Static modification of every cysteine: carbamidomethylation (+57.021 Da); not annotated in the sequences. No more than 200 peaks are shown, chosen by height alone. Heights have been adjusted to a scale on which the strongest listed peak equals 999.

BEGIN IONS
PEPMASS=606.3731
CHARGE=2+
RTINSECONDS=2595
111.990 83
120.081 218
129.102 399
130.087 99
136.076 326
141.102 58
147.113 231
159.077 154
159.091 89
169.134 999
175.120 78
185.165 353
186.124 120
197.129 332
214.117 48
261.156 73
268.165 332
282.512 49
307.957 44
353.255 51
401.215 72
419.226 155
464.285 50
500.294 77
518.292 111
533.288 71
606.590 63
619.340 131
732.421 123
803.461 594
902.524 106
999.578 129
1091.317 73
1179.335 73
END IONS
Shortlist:
* LVPVALTVGTNK | 0.99
Elemental formula: C55H98N14O16
Theoretical neutral mass: 1210.7285 Da
Bond coverage: 9 of 11
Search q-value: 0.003
Protein match: Betaine reductase complex component B subunitgamma (TPE_0061, S6A7R8)
Protein positions: 4-15
Ions assigned: 129.102: y1-H2O; 130.087: y1-NH3; 147.113: y1; 185.165: a2; 261.156: y2; 268.165: internal-PVA; 401.215: y4-H2O; 419.226: y4; 500.294: y10++; 518.292: y5; 619.340: y6; 732.421: y7; 803.461: y8; 902.524: y9; 999.578: y10

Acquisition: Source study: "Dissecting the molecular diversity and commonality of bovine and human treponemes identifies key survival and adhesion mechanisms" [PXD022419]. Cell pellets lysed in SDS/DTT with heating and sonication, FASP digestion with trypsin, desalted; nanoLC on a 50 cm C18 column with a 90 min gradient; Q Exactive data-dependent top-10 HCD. Sample details: organism: Treponema pedis; material: cell pellet. Digestion enzyme: trypsin. Data were collected on Q Exactive.